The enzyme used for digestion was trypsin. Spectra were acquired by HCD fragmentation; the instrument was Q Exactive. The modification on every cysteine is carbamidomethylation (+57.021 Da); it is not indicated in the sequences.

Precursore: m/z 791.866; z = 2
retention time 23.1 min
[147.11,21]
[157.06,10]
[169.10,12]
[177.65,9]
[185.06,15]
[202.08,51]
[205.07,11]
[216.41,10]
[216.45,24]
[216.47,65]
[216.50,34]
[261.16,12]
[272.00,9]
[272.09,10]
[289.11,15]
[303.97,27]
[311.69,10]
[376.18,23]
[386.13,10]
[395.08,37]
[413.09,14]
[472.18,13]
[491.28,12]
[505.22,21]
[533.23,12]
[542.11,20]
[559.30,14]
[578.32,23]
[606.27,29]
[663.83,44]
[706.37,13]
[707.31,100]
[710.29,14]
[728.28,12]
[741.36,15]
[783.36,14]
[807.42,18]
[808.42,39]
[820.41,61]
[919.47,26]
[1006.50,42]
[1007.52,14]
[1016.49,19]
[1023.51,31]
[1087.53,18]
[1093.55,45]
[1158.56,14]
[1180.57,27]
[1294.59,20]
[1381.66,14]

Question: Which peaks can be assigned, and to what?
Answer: y1 at 147.11, y2 at 261.16, y3 at 376.18, y4 at 505.22, y5 at 606.27, y6 at 707.31, y7 at 820.41, y8 at 919.47, y9 at 1006.50, y10 at 1093.55, y11 at 1180.57, y12 at 1294.59, y13 at 1381.66, b2 at 202.08, b3 at 289.11, b2-NH3 at 185.06, b3-NH3 at 272.09, b4-NH3 at 386.13, b5-H2O at 472.18, p-NH3^2+ at 783.36

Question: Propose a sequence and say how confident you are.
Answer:
- SNSNSSSVITTEDNK, firm, 99%

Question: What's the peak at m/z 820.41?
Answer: That's y7 at m/z 820.41, in other words the last 7 residues (ITTEDNK), charge 1+.

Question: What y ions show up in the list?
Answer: y1, y2, y3, y4, y5, y6, y7, y8, y9, y10, y11, y12 and y13.

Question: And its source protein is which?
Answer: Filamin A interacting protein 1 like (FILIP1L, F1MJB0), residues 1044 to 1058.